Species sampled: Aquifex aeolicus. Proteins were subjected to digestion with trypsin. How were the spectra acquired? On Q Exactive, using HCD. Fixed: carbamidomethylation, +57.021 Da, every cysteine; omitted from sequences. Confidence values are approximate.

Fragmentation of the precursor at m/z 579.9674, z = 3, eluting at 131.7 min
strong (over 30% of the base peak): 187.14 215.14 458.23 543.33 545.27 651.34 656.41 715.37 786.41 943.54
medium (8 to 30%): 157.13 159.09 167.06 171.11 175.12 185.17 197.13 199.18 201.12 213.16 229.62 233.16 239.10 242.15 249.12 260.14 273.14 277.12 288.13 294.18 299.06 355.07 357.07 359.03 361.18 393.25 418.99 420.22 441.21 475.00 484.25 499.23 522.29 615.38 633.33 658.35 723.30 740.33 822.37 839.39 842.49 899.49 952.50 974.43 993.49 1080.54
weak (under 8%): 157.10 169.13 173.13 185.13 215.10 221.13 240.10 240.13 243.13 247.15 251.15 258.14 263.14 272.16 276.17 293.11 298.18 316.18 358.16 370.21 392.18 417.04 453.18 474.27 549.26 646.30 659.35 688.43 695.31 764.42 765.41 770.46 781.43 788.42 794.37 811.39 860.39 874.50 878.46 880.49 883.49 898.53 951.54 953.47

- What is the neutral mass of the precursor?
  Taking the proton mass 1.00728 off the m/z and then multiplying by 3 gives 1736.880 Da.

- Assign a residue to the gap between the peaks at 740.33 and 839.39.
  The gap equals 99.06 and corresponds to valine (V), which has a residue mass of 99.07.

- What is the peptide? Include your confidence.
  {"LGNYYEVLAGLSPGER": "99%"}

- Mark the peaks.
  b2 171.11
y1 175.12
y4 2+ 229.62
internal GLS-H2O 240.13
internal LAG 242.15
internal GLS 258.14
y5 2+ 273.14
internal LSP 298.18
y3 361.18
internal YEV 392.18
y4-NH3 441.21
y4 458.23
y5 545.27
y6 658.35
y7 715.37
b6-NH3 723.30
b6 740.33
y8 786.41
a7 811.39
b7-NH3 822.37
b7 839.39
y9 899.49
b10 1080.54
Likely co-fragmented peptide: M[Oxidation]TLHFVDNLEEVFK/3 at m/z 579.95, with y2 294.18, y3 393.25, b4 499.23, y4 522.29, b5 646.30, y5 651.34, y6 764.42, b7 860.39, y7 878.46, b8 974.43, y8 993.49